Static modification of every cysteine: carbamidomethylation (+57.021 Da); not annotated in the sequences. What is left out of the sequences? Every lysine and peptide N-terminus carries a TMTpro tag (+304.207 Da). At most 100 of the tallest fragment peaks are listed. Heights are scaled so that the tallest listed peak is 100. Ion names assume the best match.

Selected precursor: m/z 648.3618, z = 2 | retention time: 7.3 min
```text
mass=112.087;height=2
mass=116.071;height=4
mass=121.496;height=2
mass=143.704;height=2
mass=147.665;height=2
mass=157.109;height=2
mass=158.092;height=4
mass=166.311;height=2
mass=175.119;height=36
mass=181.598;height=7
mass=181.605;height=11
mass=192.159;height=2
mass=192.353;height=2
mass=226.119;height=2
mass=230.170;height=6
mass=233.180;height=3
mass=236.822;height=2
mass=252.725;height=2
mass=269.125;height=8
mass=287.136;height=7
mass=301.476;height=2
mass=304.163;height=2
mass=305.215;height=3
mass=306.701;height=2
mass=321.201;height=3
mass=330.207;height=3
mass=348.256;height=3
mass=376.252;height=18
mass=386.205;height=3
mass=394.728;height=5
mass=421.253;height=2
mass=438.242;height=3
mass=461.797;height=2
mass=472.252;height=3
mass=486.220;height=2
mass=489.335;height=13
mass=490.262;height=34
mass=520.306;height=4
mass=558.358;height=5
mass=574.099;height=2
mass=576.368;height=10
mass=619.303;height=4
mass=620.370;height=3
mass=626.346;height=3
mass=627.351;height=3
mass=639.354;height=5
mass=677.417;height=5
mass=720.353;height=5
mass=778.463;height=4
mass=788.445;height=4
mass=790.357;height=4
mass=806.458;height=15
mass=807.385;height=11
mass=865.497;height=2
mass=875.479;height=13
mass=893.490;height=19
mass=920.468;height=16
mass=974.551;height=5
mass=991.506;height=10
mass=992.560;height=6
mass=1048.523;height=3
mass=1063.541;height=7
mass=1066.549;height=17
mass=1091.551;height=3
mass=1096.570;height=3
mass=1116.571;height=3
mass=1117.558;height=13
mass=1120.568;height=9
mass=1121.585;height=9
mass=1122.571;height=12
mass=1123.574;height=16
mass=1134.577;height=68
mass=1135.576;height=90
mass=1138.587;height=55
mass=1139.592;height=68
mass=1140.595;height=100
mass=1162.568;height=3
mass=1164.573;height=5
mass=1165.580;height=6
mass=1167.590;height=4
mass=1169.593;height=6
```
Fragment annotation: 175.119 y1, 304.163 y2, 490.262 y4, 619.303 y5, 720.353 y6, 807.385 y7, 920.468 y8, 376.252 b1, 489.335 b2, 576.368 b3, 677.417 b4, 806.458 b5, 893.490 b6, 992.560 b7, 157.109 y1-18, 158.092 y1-17, 287.136 y2-17, 386.205 y3-17, 472.252 y4-18, 790.357 y7-17, 558.358 b3-18, 788.445 b5-18, 875.479 b6-18, 974.551 b7-18, 348.256 a1, 778.463 a5, 865.497 a6, 639.354 p-18^2+, 112.087 Imm-R-17, 305.215 cleaved tag
Hits:
1. ALSTESVER (prob. 99%)
Mods: only the fixed ones
Calculated mass: 1294.7053 Da
Error: +2.9 ppm
Explained intensity: 31%
Cleavages seen: 8 of 8
Stretches of unproven order: none

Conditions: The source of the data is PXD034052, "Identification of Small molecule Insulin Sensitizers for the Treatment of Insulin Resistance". Organism of origin: Mus musculus. Sample conditions: multiplex: pooled TMTpro-16plex channels of mixed experimental conditions. The enzyme used for digestion was trypsin. Recorded with HCD fragmentation (instrument: Orbitrap Eclipse).